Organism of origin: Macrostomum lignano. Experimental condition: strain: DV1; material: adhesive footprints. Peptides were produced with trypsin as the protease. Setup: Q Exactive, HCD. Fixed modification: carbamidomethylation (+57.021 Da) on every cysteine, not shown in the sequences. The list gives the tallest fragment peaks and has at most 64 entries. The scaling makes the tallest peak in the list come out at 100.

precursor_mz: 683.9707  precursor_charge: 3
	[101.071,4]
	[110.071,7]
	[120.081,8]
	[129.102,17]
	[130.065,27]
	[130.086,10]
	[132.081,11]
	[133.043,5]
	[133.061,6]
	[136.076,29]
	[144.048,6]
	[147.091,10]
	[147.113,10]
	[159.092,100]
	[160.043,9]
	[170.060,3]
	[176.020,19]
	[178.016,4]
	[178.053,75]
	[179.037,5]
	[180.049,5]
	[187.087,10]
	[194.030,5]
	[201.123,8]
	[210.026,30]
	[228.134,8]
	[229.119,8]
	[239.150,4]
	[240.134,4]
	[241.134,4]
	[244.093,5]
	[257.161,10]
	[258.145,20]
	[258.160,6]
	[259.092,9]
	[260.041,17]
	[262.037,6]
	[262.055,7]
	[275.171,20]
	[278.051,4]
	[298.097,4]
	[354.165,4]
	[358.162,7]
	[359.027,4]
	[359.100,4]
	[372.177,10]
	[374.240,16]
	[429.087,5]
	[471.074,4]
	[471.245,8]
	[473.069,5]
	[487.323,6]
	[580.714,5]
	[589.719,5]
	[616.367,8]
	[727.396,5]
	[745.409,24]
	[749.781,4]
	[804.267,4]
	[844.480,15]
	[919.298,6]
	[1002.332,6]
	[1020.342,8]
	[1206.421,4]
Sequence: GGYCHNDDTWVEEIVQK - 99%
Modifications: only the fixed ones; Molecular formula: C88H128N24O31S; Monoisotopic mass: 2048.8898 Da; Precursor error: +0.2 ppm; Matched intensity: 55%; Neutral mass: 2048.890 Da; Residues the ladder does not order: G1-D7
Peak annotations: 147.11 y1 | 275.17 y2 | 374.24 y3 | 487.32 y4 | 616.37 y5 | 745.41 y6 | 844.48 y7 | 804.27 b7 | 919.30 b8 | 1020.34 b9 | 1206.42 b10 | 129.10 y1-18 | 130.09 y1-17 | 257.16 y2-18 | 258.15 y2-17 | 727.40 y6-18 | 1002.33 b9-18 | 201.12 int VE-28 | 228.13 int VQ | 229.12 int VE | 259.09 int EE | 298.10 int CH | 354.17 int EEI-18 | 358.16 int VEE | 372.18 int EEI | 471.25 int VEEI | 101.07 immonium Q | 110.07 immonium H | 133.04 immonium C(cam) | 136.08 immonium Y | 159.09 immonium W